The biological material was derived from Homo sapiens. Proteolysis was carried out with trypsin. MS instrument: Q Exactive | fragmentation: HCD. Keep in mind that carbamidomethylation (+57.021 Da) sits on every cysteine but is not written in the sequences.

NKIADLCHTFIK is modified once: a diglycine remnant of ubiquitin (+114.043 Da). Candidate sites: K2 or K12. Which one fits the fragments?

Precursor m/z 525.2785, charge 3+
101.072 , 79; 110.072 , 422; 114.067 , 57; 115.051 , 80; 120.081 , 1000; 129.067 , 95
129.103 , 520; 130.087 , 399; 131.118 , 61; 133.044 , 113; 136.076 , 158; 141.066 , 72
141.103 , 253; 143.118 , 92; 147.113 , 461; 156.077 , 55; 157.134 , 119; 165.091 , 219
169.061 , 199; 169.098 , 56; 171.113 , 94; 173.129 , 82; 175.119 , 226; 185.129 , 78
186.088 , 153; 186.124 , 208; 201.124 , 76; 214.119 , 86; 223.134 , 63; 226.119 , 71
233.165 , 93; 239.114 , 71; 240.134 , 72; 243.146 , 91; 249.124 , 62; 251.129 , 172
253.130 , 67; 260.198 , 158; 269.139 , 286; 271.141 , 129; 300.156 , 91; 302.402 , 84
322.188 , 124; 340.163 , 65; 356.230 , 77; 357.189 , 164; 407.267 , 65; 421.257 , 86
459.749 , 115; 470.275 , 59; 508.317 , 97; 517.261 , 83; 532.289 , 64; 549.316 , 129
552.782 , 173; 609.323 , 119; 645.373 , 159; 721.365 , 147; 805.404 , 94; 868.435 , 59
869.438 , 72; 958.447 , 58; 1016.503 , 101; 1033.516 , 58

There is a fit between y1+ at 147.113, b2+ at 357.189 and y9++ at 552.782 and K2, and none between y1+ at 147.113, b2+ at 357.189 and y9++ at 552.782 and K12. The site of modification is K2; the peptide is NK[GG]IADLCHTFIK.

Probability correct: 99%
Peak labels: 110.072 is immonium H | 120.081 is immonium F | 129.103 is y1-H2O+ | 130.087 is y1-NH3+ | 133.044 is immonium C(cam) | 147.113 is y1+ | 157.134 is internal-IA-CO | 185.129 is internal-IA | 239.114 is internal-HT | 249.124 is internal-TF | 260.198 is y2+ | 300.156 is internal-IAD | 340.163 is b2-NH3+ | 356.230 is internal-K[GG]I | 357.189 is b2+ | 407.267 is y3+ | 459.749 is y7++ | 470.275 is b3+ | 508.317 is y4+ | 517.261 is y8++ | 552.782 is y9++ | 609.323 is y10++ | 645.373 is y5+ | 805.404 is y6+ | 1033.516 is y8+